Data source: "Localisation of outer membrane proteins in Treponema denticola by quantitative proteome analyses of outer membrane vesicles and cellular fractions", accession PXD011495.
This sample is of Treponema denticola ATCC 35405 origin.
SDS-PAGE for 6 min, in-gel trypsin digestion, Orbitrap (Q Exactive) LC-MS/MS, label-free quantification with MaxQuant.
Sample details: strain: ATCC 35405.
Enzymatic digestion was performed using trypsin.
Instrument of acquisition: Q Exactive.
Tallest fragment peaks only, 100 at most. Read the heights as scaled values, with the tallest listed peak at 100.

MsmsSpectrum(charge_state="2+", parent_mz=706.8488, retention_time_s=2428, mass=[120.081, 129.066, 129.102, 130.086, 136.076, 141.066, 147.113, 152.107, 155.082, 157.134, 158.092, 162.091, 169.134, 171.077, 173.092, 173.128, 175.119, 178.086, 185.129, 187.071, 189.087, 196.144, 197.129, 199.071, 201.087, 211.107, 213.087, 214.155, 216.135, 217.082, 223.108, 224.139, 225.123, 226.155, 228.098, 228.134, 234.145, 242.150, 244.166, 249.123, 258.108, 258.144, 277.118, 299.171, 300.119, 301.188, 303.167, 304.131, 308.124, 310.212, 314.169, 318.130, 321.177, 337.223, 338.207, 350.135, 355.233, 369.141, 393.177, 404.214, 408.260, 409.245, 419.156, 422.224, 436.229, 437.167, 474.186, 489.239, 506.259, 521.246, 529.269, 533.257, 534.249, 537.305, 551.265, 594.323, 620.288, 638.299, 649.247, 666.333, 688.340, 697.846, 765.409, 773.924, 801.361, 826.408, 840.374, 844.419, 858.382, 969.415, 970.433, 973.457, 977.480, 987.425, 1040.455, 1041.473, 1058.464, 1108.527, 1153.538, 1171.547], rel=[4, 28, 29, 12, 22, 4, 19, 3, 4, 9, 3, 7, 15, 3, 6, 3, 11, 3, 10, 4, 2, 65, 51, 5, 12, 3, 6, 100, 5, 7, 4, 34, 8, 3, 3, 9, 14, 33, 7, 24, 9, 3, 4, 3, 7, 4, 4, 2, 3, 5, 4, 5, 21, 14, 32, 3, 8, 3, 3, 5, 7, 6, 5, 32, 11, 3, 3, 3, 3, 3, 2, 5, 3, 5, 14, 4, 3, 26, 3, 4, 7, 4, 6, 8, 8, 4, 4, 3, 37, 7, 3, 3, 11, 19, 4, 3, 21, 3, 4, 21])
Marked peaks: 129.10 [y1-H2O], 130.09 [y1-NH3], 136.08 [imm Y], 147.11 [y1], 157.13 [int LA-CO], 171.08 [int TS-H2O], 173.09 [int AE-CO], 185.13 [int LA], 187.07 [int EG], 189.09 [int TS], 199.07 [int SE-H2O], 201.09 [int AE], 214.16 [a2], 216.14 [y2-H2O], 217.08 [int SE], 224.14 [b2-H2O], 225.12 [b2-NH3], 234.15 [y2], 242.15 [b2], 258.11 [int AEG], 300.12 [int SET-H2O], 303.17 [y3-H2O], 308.12 [int GYS], 314.17 [int LAE], 318.13 [int SET], 321.18 [y3], 337.22 [b3-H2O], 338.21 [b3-NH3], 350.14 [int EGY], 355.23 [b3], 404.21 [y4-H2O], 408.26 [b4-H2O], 409.25 [b4-NH3], 422.22 [y4], 437.17 [int EGYS], 533.26 [y5-H2O], 537.31 [b5-H2O], 551.27 [y5], 594.32 [b6-H2O], 620.29 [y6-H2O], 638.30 [y6], 697.85 [precursor-H2O^2], 801.36 [y7], 840.37 [y8-H2O], 844.42 [b8-H2O], 858.38 [y8], 969.42 [y9-H2O], 973.46 [b9-H2O], 987.43 [y9], 1040.46 [y10-H2O], 1058.46 [y10], 1153.54 [y11-H2O], 1171.55 [y11]
Ranked matches:
  QILAEGYSETSSK, probability 99%
Mods: none; Theoretical neutral mass: 1411.6831 Da; Precursor error: -0.0 ppm; Backbone bonds with an ion: 11 of 12; Protein's organism: Treponema denticola; Precursor neutral mass: 1411.683 Da; Order not fixed by the main ion series: Q1-I2